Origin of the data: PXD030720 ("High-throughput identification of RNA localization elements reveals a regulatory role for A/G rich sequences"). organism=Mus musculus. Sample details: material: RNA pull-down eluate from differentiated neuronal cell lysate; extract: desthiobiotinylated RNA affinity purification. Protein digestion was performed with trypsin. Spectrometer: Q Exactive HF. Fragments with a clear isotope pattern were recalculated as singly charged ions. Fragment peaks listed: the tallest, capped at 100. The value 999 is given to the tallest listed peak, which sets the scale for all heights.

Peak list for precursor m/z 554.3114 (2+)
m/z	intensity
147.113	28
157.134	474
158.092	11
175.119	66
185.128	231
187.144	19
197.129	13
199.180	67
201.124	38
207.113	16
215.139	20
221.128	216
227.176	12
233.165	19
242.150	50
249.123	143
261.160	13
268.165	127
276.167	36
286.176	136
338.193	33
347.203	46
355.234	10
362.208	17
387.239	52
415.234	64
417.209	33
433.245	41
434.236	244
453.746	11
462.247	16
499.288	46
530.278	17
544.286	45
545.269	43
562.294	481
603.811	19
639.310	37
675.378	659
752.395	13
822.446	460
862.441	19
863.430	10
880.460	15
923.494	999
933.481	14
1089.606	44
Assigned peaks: 175.12: y1 | 276.17: y2 | 347.20: y3 | 434.24: y4 | 562.29: y5 | 675.38: y6 | 338.19: y6(2+) | 822.45: y7 | 923.49: y8 | 462.25: y8(2+) | 185.13: b2 | 286.18: b3 | 433.25: b4 | 158.09: y1-NH3 | 417.21: y4-NH3 | 544.29: y5-H2O | 545.27: y5-NH3 | 268.17: b3-H2O | 415.23: b4-H2O | 157.13: a2 | 187.14: internal IT-CO | 197.13: internal IT-H2O | 215.14: internal IT | 221.13: internal TF-CO | 233.17: internal FL-CO | 242.15: internal LQ | 249.12: internal TF | 261.16: internal FL | 362.21: internal ITF
Interpretation: AITFLQSATR, near certain, 99%
Modified residues: none
Calculated monoisotopic mass: 1106.6084 Da
Precursor error: -0.1 ppm
Share of listed intensity explained: 91%
Bond coverage: 8 of 9
Organism: Mus musculus
Precursor neutral mass: 1106.608 Da
Order not shown by the fragments: A1-I2